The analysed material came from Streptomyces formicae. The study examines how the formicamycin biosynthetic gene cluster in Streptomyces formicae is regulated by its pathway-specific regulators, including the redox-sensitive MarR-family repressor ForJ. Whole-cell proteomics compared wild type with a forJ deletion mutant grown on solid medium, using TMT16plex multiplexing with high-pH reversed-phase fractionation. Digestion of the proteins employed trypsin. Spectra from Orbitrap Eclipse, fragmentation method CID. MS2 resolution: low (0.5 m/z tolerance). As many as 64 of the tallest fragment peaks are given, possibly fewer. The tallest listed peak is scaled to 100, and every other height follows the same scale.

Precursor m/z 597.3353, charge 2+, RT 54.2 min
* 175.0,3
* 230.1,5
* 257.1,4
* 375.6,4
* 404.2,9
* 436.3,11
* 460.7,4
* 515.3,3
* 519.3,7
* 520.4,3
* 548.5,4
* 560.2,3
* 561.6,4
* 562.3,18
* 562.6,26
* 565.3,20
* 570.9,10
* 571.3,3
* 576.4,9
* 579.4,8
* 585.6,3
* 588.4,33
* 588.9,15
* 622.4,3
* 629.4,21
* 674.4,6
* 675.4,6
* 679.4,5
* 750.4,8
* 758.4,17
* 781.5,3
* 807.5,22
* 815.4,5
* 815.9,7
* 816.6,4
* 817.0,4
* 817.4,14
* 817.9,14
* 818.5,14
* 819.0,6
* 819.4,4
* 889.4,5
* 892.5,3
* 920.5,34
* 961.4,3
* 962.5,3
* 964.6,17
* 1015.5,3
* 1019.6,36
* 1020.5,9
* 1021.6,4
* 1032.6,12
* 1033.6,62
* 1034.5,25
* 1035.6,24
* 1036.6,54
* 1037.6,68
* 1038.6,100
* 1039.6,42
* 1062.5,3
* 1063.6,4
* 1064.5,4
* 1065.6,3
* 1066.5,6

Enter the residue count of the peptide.
8 residues.

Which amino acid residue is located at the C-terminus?
That is arginine (R).

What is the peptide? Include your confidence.
(+304.21)-MENAGLVR
Reliability: very strong, 99%

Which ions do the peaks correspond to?
y(1): 175.0
y(6): 629.4
y(7): 758.4
b(1): 436.3
b(2): 565.3
b(3): 679.4
b(4): 750.4
b(5): 807.5
b(6): 920.5
b(7): 1019.6
y(2)-NH3: 257.1
a(6): 892.5
p-H2O²⁺: 588.4
b(7)+i: 1020.5

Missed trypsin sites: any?
No, none.

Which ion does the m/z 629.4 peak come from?
m/z 629.4 is y(6): the last 6 residues (NAGLVR), charge 1+.